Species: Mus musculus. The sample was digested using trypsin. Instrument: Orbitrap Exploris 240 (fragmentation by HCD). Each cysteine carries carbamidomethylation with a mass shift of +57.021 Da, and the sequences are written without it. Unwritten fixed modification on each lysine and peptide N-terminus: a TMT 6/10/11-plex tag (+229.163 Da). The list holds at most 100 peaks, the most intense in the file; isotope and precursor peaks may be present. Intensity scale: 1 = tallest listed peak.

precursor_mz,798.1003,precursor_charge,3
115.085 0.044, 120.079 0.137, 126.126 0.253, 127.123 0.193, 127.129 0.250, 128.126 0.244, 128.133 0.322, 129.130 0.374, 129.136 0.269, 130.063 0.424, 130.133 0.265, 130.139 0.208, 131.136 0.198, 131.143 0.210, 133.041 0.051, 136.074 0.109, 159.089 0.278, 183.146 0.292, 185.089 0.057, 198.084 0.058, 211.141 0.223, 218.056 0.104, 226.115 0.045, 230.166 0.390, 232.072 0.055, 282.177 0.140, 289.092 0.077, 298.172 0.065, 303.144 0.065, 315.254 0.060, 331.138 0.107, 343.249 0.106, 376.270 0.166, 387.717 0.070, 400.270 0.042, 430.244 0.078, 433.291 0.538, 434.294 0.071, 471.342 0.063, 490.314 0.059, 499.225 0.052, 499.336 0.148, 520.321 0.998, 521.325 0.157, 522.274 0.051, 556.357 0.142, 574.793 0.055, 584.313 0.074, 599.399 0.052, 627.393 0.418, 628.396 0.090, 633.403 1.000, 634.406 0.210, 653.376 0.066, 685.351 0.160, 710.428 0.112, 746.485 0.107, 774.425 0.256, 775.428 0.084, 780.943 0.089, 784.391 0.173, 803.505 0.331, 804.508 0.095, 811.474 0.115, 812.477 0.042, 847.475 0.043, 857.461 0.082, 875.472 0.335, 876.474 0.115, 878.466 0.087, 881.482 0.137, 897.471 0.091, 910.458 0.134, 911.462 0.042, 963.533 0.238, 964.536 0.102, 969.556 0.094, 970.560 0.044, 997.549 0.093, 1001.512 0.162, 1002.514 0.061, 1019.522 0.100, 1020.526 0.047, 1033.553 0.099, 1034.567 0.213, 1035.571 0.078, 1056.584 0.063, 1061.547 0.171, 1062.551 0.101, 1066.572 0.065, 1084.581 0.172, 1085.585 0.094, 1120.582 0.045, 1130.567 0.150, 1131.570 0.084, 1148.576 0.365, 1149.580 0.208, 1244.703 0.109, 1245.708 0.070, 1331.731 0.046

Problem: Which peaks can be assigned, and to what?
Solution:
ion	m/z
y1	376.270
y2	433.291
y3	520.321
y4	633.403
y5	746.485
y6	803.505
y7	963.533
y8	1034.567
y10	1244.703
y11	1331.731
b1	343.249
b2	400.270
b3	499.336
b4	556.357
b5	627.393
b6	774.425
b7	875.472
b8	1061.547
b9	1148.576
y15-NH3 2+	910.458
b6-CH4SO	710.428
b7-CH4SO	811.474
b7-H2O	857.461
b8-CH4SO	997.549
b9-CH4SO	1084.581
b9-H2O	1130.567
a1	315.254
a3	471.342
a5	599.399
a7	847.475
a8	1033.553
a9	1120.582
internal PL-CO	183.146
internal SP	185.089
internal PL	211.141
internal CG	218.056
internal AC	232.072
internal PLA	282.177
internal ACG	289.092
internal SPL	298.172
internal CGI	331.138
internal PLACG	499.225
imm(C(cam))	133.041
imm(W)	159.089
tag ion	230.166
reporter	126.126
reporter	127.123
reporter	127.129
reporter	128.126
reporter	128.133
reporter	129.130
reporter	129.136
reporter	130.133
reporter	130.139
reporter	131.136
reporter	131.143
y2 isotope	434.294
y3 isotope	521.325
b5 isotope	628.396
y4 isotope	634.406
b6 isotope	775.428
y6 isotope	804.508
b7-CH4SO isotope	812.477
b7 isotope	876.474
y7 isotope	964.536
y8 isotope	1035.571
b8 isotope	1062.551
b9-CH4SO isotope	1085.585
b9-H2O isotope	1131.570
b9 isotope	1149.580
y10 isotope	1245.708

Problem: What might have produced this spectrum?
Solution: IGVGAM[Oxidation]TWSPLACGIISGK 0.99

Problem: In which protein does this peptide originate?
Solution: Voltage-gated potassium channel subunit beta-1 (Kcnab1, P63143), residues 270 to 288.

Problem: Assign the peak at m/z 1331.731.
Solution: m/z 1331.731 = y11; the last 11 residues (SPLACGIISGK), charge 1+.

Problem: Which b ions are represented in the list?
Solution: b1, b2, b3, b4, b5, b6, b7, b8 and b9.